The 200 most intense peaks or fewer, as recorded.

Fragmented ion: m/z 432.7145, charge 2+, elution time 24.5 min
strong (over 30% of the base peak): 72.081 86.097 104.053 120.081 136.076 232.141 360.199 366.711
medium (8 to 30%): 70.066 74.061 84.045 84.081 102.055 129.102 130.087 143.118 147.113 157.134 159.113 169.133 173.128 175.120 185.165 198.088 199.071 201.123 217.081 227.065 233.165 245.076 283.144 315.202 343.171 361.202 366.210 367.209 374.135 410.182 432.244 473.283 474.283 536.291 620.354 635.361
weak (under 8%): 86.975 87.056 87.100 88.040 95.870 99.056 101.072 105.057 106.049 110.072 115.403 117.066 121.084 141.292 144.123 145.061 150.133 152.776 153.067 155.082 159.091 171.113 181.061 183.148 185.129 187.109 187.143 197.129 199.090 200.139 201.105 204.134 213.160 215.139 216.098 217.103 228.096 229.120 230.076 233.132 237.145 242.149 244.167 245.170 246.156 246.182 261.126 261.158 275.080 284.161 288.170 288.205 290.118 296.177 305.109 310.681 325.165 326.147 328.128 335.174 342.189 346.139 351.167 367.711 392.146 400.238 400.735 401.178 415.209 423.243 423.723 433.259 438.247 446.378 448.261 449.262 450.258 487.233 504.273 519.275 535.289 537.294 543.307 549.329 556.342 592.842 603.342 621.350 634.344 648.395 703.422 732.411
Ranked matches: {"EDFLQGR": "high, 95%"}
Modified residues: none | Bonds covered: 5 of 6
Assignments:
175.120	y1
232.141	y2
360.199	y3
473.283	y4
237.145	y4 2+
620.354	y5
310.681	y5 2+
245.076	b2
392.146	b3
342.189	y3-H2O
343.171	y3-NH3
227.065	b2-H2O
374.135	b3-H2O
102.055	a1
217.081	a2
84.045	immonium E-H2O
86.097	immonium L/I
88.040	immonium D
101.072	immonium Q
120.081	immonium F
87.100	immonium L/I isotope
121.084	immonium F isotope
361.202	y3 isotope
474.283	y4 isotope

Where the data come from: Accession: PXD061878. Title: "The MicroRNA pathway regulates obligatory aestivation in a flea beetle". The sample derives from Psylliodes chrysocephalus. Conditions of this sample: material: whole body, adult females (pool of 4). The protein sample was treated with trypsin for digestion. These are HCD spectra acquired on Q Exactive.